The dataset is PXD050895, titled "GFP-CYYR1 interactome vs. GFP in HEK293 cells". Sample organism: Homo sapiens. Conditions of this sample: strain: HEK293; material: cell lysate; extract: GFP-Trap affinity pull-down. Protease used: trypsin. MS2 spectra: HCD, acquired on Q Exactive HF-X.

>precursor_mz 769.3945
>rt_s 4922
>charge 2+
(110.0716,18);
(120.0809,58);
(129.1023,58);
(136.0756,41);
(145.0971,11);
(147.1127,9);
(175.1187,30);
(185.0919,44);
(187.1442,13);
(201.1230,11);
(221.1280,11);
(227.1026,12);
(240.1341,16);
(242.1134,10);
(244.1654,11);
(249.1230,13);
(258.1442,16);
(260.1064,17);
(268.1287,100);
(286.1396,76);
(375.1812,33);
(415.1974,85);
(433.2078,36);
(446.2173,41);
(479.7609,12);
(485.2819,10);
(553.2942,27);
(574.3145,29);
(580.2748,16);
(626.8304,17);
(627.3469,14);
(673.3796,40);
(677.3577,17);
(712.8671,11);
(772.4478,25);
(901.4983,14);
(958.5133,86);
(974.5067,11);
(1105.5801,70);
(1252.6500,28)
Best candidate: [Acetyl]-AATFFGEVVKAPCR, high, 99%
Chemical formula: C70H108N18O19S
Calculated mass: 1536.7759 Da
Error: -0.9 ppm
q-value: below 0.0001
Protein's organism: Homo sapiens
Order not shown by the fragments: P12-C13
Ion assignments:
175.1187 → y1
375.1812 → y3
446.2173 → y4
574.3145 → y5
673.3796 → y6
772.4478 → y7
901.4983 → y8
958.5133 → y9
479.7609 → y9++
1105.5801 → y10
553.2942 → y10++
1252.6500 → y11
626.8304 → y11++
677.3577 → y12++
712.8671 → y13++
185.0919 → b2
286.1396 → b3
433.2078 → b4
580.2748 → b5
268.1287 → b3-H2O
415.1974 → b4-H2O
258.1442 → a3
221.1280 → int(TF-CO)
249.1230 → int(TF)
120.0809 → Imm-F